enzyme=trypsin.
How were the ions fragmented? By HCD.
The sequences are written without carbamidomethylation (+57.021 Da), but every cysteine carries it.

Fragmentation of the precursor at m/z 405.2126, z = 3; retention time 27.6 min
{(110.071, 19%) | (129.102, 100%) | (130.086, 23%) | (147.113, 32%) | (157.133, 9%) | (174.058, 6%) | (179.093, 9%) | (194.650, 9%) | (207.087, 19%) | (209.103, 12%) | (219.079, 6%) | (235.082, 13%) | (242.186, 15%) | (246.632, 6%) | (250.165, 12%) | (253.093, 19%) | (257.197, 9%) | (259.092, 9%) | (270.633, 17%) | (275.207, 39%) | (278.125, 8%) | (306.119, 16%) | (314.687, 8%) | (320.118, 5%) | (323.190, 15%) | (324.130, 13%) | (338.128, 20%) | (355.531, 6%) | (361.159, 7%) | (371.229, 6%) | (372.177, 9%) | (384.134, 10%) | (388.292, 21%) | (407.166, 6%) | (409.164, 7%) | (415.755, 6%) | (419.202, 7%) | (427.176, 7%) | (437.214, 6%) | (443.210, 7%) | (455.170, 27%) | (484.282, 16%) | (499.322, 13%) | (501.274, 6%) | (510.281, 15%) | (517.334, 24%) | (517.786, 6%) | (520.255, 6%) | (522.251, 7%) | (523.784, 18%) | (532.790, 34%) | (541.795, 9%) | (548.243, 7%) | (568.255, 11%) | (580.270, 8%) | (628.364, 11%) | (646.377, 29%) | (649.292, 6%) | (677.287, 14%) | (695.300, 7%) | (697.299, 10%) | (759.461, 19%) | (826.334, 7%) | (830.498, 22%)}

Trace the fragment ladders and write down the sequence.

In neutral form, the 3+ precursor at m/z 405.2126 has a mass of 1212.616 Da.

Starting from water plus a proton (19.018), the y series reads from the C-terminus:
y1 147.113: +128.095 = K
y2 275.207: +128.094 = K
y3 388.292: +113.085 = L/I
y4 517.334: +129.042 = E
y5 646.377: +129.043 = E
y6 759.461: +113.084 = L/I
y7 830.498: +71.037 = A
Delta mass, final y ion to intact peptide (MH+): 383.13 = a gap (residues unknown)

b series, reading in from the N-terminus, initial value a proton (1.007):
b(n) 384.134: +383.127 = a gap (residues unknown)
b(n) 455.170: +71.036 = A
b(n) 568.255: +113.085 = L/I
b(n) 697.299: +129.044 = E
b(n) 826.334: +129.035 = E
From the last b ion to the whole peptide (MH+ - H2O): 369.28 = a gap (residues unknown)

These singly charged ions give only part of the sequence: [383.127]ALEELKK. Each L may be isoleucine.

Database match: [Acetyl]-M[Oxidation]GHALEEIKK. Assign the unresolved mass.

[Acetyl]-M[Oxidation]GH weighs 383.126, for the gap of 383.127.
Calculated mass 1212.617 Da; observed 1212.616 Da.

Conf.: very high
Labelled peaks: 110.07 = H immonium, 129.10 = y_1-H2O, 130.09 = y_1-NH3, 147.11 = y_1, 194.65 = y_3(2+), 209.10 = int HA, 219.08 = a_2, 242.19 = int IK, 250.17 = y_4-H2O(2+), 257.20 = y_2-H2O, 259.09 = int EE, 275.21 = y_2, 314.69 = y_5-H2O(2+), 323.19 = y_8(3+), 371.23 = y_6-H2O(2+), 372.18 = int LEE, 384.13 = b_3, 388.29 = y_3, 415.76 = y_7(2+), 427.18 = a_4, 443.21 = int ALEE, 455.17 = b_4, 484.28 = y_8(2+), 499.32 = y_4-H2O, 517.33 = y_4, 568.26 = b_5, 628.36 = y_5-H2O, 646.38 = y_5, 697.30 = b_6, 759.46 = y_6, 826.33 = b_7, 830.50 = y_7